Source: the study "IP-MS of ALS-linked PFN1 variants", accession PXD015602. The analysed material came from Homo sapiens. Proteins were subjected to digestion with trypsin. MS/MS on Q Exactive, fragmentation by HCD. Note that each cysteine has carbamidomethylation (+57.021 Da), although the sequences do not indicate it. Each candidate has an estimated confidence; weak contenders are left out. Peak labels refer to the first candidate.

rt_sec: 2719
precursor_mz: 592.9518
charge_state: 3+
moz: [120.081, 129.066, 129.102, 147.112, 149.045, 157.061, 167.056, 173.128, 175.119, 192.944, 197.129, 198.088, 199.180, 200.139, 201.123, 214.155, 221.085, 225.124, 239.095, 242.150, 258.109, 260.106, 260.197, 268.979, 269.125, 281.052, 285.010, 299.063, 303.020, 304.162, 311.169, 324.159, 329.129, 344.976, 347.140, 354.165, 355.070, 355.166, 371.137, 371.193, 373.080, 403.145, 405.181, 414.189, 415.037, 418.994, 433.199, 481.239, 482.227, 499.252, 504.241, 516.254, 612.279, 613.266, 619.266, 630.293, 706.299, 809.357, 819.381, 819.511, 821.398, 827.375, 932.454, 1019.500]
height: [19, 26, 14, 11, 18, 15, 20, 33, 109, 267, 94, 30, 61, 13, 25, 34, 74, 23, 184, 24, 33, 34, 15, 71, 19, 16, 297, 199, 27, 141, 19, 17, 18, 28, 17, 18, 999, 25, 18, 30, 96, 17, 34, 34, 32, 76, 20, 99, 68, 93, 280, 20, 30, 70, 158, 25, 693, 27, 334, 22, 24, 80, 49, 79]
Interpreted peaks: 175.12 (y(1) +R); 304.16 (y(2) +E); 433.20 (y(3) +E); 504.24 (y(4) +A); 619.27 (y(5) +D); 706.30 (y(6) +S); 819.38 (y(7) +I); 932.45 (y(8) +L); 1019.50 (y(9) +S); 242.15 (b(2) +QI); 371.19 (b(3) +E); 499.25 (b(4) +Q); 630.29 (b(5) +M); 225.12 (b(2)-NH3); 354.17 (b(3)-NH3); 481.24 (b(4)-H2O); 482.23 (b(4)-NH3); 612.28 (b(5)-H2O); 613.27 (b(5)-NH3); 827.38 (b(7)-H2O); 214.16 (a(2)); 173.13 (internal-SL-CO); 201.12 (internal-SL); 258.11 (internal-EQ); 260.11 (internal-QM); 329.13 (internal-MQS-H2O); 347.14 (internal-MQS); 403.15 (internal-SDAE)
Potential peptides: {"QIEQMQSLISDAEER": "near certain"}
Mods: none
Formula: C72H121N21O29S
Error: -1.4 ppm
Explained intensity: 47%
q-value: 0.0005
Protein: Keratin, type II cytoskeletal 1b (KRT77, Q7Z794)
Position in protein: 402-416
Protein's organism: Homo sapiens
Residues the ladder does not order: Q1-I2